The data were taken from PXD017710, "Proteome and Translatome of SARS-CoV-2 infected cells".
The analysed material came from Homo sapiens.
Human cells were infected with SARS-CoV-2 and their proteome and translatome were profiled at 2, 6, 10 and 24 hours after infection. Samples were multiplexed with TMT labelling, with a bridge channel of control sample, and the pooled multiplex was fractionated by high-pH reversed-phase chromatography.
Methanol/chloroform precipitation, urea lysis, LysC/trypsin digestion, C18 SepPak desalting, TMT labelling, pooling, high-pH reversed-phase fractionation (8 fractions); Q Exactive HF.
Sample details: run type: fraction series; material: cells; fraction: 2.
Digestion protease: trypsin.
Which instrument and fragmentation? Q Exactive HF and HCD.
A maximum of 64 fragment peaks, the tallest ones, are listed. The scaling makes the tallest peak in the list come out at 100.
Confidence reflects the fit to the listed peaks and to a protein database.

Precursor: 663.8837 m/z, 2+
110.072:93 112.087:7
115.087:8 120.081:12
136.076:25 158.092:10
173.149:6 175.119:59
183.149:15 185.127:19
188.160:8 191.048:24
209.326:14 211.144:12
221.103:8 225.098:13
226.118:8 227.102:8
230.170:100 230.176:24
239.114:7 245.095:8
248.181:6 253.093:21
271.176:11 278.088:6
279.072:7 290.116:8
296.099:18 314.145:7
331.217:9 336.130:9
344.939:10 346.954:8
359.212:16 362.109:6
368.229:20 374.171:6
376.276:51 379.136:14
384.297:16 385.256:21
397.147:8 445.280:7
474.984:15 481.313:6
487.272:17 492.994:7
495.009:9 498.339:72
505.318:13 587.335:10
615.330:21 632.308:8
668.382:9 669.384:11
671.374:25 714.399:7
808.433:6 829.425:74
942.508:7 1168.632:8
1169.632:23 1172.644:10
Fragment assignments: 112.087 = Imm-R-NH3, 158.092 = y1-NH3, 175.119 = y1, 230.170 = tag ion, 271.176 = y2-NH3, 331.217 = a1, 359.212 = b1, 368.229 = y3-NH3, 385.256 = y3, 481.313 = y4-NH3, 487.272 = b2, 498.339 = y4, 587.335 = a3, 615.330 = b3, 714.399 = b4, 829.425 = b5, 942.508 = b6
Possible sequences:
1) [+229.1629]-Q[+0.9840]QQVDIPLR	0.95
Modifications: a TMT 6/10/11-plex tag on the N-terminus and deamidation on Q1
Chemical formula: C55[13C]4H100N15[15N]O18
Theoretical neutral mass: 1325.7506 Da
Precursor mass error: +1.7 ppm
Intensity explained: 41%
Bond coverage: 7 of 8
Protein: Insulin-like growth factor 2 mRNA-binding protein 1 (IGF2BP1, Q9NZI8)
Location: 191-199
Protein's organism: Homo sapiens
Observed mass: 1325.753 Da